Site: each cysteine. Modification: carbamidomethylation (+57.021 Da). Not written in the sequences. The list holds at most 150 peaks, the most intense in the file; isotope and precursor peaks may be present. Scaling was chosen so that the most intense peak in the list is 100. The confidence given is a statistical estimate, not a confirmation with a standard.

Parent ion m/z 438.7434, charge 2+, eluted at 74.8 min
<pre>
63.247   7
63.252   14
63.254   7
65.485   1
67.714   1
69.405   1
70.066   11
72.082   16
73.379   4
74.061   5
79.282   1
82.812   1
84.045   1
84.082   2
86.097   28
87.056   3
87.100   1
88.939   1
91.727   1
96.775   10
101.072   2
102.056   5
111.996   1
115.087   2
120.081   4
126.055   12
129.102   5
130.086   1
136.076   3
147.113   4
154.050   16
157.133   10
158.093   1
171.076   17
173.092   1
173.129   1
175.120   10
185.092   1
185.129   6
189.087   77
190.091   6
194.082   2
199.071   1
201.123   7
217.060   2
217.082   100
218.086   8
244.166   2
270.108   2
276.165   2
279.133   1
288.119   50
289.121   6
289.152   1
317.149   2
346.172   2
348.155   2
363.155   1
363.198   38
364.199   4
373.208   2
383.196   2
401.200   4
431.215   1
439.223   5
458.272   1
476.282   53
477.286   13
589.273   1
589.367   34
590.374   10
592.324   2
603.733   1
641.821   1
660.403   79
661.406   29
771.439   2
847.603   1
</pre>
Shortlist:
* SEALLSTR - 99%
Modified residues: none
Chemical formula: C36H65N11O14
Error: +1.1 ppm
Intensity explained: 77%
Bonds covered: 6 of 7
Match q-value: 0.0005
Peaks accounted for:
74.06	immonium T
84.05	immonium E-H2O
86.10	immonium L/I
87.10	immonium L/I iso1
102.06	immonium E
157.13	internal AL-CO
158.09	y1-NH3
173.13	internal LS-CO
175.12	y1
185.13	internal AL
189.09	a2
190.09	a2 iso1
199.07	b2-H2O
201.12	internal LS
217.08	b2
218.09	b2 iso1
270.11	b3-H2O
276.17	y2
288.12	b3
289.12	b3 iso1
346.17	y3-NH3
363.20	y3
364.20	y3 iso1
373.21	a4
383.20	b4-H2O
401.20	b4
458.27	y4-H2O
476.28	y4
477.29	y4 iso1
589.37	y5
590.37	y5 iso1
660.40	y6
661.41	y6 iso1
771.44	y7-H2O

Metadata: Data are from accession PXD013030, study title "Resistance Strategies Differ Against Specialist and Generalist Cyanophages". The sample: organism: Synechococcus; treatment: cyanophage infection. Digestion of the proteins employed trypsin. Acquisition details: instrument Q Exactive, fragmentation HCD.